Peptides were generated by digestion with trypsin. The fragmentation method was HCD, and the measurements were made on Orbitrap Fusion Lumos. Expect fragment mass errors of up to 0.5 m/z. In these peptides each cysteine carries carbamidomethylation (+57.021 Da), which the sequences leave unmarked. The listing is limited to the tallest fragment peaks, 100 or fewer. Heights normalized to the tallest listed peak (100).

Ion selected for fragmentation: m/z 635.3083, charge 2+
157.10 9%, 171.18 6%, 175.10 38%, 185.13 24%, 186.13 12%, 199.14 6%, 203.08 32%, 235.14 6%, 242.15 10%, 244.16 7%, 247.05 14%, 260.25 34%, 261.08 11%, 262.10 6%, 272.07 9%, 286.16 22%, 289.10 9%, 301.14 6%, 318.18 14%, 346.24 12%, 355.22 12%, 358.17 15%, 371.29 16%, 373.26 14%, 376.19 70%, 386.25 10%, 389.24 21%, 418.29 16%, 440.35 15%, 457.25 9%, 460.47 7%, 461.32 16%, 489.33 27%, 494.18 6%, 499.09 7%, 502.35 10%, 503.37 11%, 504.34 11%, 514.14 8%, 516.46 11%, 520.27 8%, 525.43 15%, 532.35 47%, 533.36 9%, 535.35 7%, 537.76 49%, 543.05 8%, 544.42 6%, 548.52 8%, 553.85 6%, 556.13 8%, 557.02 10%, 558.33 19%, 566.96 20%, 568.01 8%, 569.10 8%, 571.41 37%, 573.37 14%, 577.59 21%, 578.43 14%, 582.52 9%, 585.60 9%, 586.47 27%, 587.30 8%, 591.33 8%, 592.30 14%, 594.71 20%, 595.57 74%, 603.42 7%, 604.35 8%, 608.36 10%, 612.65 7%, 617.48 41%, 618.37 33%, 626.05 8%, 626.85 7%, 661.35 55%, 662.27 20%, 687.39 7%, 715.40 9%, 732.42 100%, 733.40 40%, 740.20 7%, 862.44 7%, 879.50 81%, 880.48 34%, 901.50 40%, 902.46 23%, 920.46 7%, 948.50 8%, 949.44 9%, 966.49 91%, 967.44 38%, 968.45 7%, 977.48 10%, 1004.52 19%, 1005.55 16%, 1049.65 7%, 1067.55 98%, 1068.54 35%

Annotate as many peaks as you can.
418.29 y4
532.35 y5 +N
661.35 y6 +E
732.42 y7 +A
879.50 y8 +F
440.35 y8(2+)
966.49 y9 +S
1067.55 y10 +T
203.08 b2 +TT
157.10 y1-H2O
715.40 y7-NH3
862.44 y8-NH3
948.50 y9-H2O
949.44 y9-NH3
1049.65 y10-H2O
185.13 b2-H2O
286.16 b3-H2O
373.26 b4-H2O
520.27 b5-H2O
591.33 b6-H2O
175.10 y1 or a2
533.36 y5+i
662.27 y6+i
733.40 y7+i
880.48 y8+i
967.44 y9+i
1068.54 y10+i

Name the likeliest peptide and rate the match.
TTTSFAENGSVR
Probability correct: 0.99
Could also be: nothing close

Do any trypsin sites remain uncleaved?
No, none.